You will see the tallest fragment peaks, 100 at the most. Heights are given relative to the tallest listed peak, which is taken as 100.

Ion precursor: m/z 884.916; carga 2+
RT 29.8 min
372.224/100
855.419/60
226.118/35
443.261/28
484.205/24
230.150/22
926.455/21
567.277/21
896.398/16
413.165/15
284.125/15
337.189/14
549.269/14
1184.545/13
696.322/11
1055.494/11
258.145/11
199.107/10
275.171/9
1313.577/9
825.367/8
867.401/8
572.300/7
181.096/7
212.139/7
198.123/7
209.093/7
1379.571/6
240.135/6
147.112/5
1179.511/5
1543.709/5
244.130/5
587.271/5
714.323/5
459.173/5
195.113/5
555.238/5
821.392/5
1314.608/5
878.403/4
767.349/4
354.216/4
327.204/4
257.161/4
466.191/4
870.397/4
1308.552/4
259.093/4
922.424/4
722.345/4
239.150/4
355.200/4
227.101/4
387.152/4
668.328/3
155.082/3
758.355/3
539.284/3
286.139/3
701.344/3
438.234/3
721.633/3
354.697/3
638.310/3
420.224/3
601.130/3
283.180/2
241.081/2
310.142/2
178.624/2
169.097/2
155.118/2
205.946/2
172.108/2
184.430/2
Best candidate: EPTKEGEAPEEEAPQK, weak, 55%; alternatively EPTKEEGAPEEEAPQK, weak, 40%
Two adjacent residues could be the other way round.
Observed mass: 1767.817 Da
Explained peaks under the best match: 147.112 -> y1; 199.107 -> a2; 209.093 -> b2-H2O; 227.101 -> b2; 257.161 -> y2-H2O; 258.145 -> y2-NH3; 275.171 -> y2; 310.142 -> b3-H2O; 355.200 -> y3-NH3; 372.224 -> y3; 387.152 -> EGEA internal; 438.234 -> b4-H2O; 443.261 -> y4; 459.173 -> EEEA internal; 567.277 -> b5-H2O; 572.300 -> y5; 701.344 -> y6; 825.367 -> b8-NH3; 922.424 -> b9-NH3; 1179.511 -> b11-H2O; 1184.545 -> y11; 1308.552 -> b12-H2O; 1313.577 -> y12; 1379.571 -> b13-H2O

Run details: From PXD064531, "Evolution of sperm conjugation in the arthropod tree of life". The peptides result from digestion with trypsin. Recorded on Orbitrap Fusion Lumos.